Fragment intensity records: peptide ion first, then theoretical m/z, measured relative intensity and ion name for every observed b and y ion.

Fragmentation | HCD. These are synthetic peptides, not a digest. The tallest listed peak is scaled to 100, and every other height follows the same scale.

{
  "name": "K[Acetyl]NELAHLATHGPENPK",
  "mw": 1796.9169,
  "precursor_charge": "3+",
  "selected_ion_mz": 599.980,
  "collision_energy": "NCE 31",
  "peaks": [[147.11, 8, "y1"], [244.17, 55, "y2"], [285.16, 54, "b2"], [358.21, 9, "y3"], [368.19, 27, "b6++"], [389.70, 27, "y7++"], [414.20, 41, "b3"], [424.73, 5, "b7++"], [440.22, 7, "y8++"], [532.28, 25, "y10++"], [584.30, 30, "y5"], [600.81, 66, "y11++"], [636.33, 69, "y12++"], [641.33, 92, "y6"], [692.87, 77, "y13++"], [735.38, 24, "b6"], [757.39, 100, "y14++"], [777.89, 34, "b14++"], [778.38, 59, "y7"], [814.41, 93, "y15++"], [848.46, 5, "b7"], [879.43, 32, "y8"], [919.50, 9, "b8"], [950.47, 55, "y9"], [1020.55, 10, "b9"], [1063.55, 32, "y10"], [1200.61, 7, "y11"]]
}

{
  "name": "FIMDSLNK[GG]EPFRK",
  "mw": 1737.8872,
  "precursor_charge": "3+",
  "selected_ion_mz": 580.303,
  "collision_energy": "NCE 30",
  "peaks": [[147.11, 4, "y1"], [261.16, 13, "b2"], [274.17, 1, "y4++"], [303.21, 2, "y2"], [459.76, 1, "y6++"], [516.78, 3, "y7++"], [532.27, 1, "b8++"], [547.34, 17, "y4"], [573.32, 3, "y8++"], [616.84, 16, "y9++"], [674.35, 19, "y10++"], [676.38, 8, "y5"], [739.87, 100, "y11++"], [796.42, 12, "y12++"], [918.52, 7, "y6"], [1032.56, 7, "y7"], [1232.67, 1, "y9"], [1347.70, 1, "y10"]]
}

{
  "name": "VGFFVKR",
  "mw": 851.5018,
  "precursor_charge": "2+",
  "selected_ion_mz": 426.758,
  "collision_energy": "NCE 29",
  "peaks": [[157.10, 20, "b2"], [175.12, 32, "y1"], [275.18, 32, "y4++"], [303.21, 18, "y2"], [304.17, 15, "b3"], [348.71, 58, "y5++"], [377.22, 95, "y6++"], [402.28, 50, "y3"], [451.23, 3, "b4"], [549.35, 97, "y4"], [696.42, 45, "y5"], [753.44, 100, "y6"]]
}

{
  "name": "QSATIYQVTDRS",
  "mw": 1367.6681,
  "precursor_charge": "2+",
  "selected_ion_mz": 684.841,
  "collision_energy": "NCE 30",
  "peaks": [[216.10, 17, "b2"], [262.15, 14, "y2"], [287.14, 10, "b3"], [377.18, 6, "y3"], [388.18, 9, "b4"], [434.71, 2, "y7++"], [478.23, 25, "y4"], [501.27, 2, "b5"], [577.29, 27, "y5"], [632.32, 4, "b11++"], [705.35, 35, "y6"], [868.42, 100, "y7"], [981.50, 26, "y8"], [1082.55, 25, "y9"], [1153.58, 22, "y10"], [1240.62, 8, "y11"]]
}